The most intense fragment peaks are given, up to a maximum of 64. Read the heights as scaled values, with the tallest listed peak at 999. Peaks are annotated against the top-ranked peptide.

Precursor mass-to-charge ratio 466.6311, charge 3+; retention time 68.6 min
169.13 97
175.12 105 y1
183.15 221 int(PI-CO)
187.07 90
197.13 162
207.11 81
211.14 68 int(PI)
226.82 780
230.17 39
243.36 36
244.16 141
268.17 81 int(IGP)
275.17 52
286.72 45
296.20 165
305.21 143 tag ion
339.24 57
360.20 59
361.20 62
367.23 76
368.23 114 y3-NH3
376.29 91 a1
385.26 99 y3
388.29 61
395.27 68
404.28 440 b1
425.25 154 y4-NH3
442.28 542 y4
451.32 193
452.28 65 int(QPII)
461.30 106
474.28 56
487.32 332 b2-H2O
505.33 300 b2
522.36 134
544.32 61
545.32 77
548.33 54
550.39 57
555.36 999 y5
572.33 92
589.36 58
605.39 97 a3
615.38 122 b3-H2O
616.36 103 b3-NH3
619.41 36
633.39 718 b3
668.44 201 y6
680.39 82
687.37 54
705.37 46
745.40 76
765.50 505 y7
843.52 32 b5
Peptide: (+304.21)-VTQPIIGPLR
Confidence: 99%
Explained intensity: 63%
Backbone bonds with an ion: 8 of 9
Order taken from the database: P8-L9

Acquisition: The digest was prepared with trypsin. What were the spectra measured on? Orbitrap Fusion Lumos.